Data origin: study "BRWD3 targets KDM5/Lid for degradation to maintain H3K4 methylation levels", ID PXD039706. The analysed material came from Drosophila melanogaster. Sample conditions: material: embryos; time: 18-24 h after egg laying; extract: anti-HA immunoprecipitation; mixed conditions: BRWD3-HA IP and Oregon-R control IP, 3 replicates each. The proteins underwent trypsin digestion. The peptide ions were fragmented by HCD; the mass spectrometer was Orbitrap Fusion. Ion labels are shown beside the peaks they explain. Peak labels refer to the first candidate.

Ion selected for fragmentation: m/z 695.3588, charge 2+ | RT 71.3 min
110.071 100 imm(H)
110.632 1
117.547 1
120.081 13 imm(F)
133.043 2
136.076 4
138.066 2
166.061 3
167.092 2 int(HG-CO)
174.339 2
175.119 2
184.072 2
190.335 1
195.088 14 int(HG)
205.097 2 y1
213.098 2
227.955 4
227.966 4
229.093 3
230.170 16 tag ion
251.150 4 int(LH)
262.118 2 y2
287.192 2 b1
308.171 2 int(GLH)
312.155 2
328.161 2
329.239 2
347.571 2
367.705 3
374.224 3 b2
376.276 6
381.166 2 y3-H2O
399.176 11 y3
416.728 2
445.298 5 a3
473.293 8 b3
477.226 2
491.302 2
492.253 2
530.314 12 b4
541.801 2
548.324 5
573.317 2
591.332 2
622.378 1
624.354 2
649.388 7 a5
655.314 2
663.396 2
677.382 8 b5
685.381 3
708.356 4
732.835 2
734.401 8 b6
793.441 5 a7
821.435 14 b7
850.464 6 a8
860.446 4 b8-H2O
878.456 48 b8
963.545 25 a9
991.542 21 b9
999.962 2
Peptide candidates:
  [TMT6plex]-GSVGFGSGLHGW, 0.99
PTMs: a TMT 6/10/11-plex tag on the N-terminus | Chemical formula: C61[13C]4H93N16[15N]O17 | Theoretical neutral mass: 1388.7040 Da | Precursor mass error: -0.7 ppm | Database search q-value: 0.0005 | Protein: Eukaryotic translation elongation factor 2 (eEF2, P13060) | Observed mass: 1388.703 Da